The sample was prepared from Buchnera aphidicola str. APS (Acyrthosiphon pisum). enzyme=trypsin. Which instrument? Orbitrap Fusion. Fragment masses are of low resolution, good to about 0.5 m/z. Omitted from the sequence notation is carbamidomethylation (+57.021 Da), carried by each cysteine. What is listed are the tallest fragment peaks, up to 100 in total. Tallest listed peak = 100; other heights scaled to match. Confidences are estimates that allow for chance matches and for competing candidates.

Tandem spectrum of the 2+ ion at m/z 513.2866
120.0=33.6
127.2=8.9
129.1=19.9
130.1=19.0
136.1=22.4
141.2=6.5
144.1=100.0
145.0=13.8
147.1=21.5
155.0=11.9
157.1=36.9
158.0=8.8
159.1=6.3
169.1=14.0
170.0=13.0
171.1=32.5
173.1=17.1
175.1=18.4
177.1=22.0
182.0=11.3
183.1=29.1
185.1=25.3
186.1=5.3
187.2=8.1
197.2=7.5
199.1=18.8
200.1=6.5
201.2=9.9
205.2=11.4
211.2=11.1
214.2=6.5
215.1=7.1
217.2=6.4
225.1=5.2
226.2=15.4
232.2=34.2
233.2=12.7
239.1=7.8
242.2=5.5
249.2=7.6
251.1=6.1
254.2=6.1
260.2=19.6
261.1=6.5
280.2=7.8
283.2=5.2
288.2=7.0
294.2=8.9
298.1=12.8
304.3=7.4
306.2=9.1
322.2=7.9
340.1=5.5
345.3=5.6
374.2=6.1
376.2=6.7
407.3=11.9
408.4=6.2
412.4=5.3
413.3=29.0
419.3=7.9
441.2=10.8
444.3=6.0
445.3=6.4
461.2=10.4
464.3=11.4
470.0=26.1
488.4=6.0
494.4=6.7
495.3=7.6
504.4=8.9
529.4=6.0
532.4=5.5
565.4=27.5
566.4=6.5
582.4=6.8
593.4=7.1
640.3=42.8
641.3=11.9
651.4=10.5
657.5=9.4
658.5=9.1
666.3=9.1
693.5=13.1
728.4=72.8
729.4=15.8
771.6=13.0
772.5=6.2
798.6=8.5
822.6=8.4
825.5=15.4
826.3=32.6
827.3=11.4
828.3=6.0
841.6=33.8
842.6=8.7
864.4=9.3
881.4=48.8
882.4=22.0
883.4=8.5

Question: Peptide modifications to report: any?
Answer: No.

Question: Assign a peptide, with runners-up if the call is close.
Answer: SPIYTGFLK
ID confidence: 0.99

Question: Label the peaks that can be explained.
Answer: 120.0 [Imm-F] | 129.1 [y1-H2O] | 136.1 [Imm-Y] | 147.1 [y1] | 157.1 [a2] | 185.1 [b2] | 242.2 [y2-H2O] | 260.2 [y2] | 280.2 [b3-H2O] | 283.2 [y5++] | 298.1 [b3] | 407.3 [y3] | 461.2 [b4] | 464.3 [y4] | 470.0 [y8++] | 504.4 [precursor-H2O++] | 565.4 [y5] | 566.4 [y5 isotope] | 728.4 [y6] | 729.4 [y6 isotope] | 841.6 [y7] | 842.6 [y7 isotope]

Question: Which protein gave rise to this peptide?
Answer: tRNA uridine 5-carboxymethylaminomethyl modification enzyme MnmG (mnmG, P57117), residues 262 to 270.

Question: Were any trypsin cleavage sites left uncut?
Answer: None were missed.

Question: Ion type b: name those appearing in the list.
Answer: b2, b3 and b4.

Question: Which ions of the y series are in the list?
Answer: y1, y2, y3, y4, y5, y6, y7 and y8.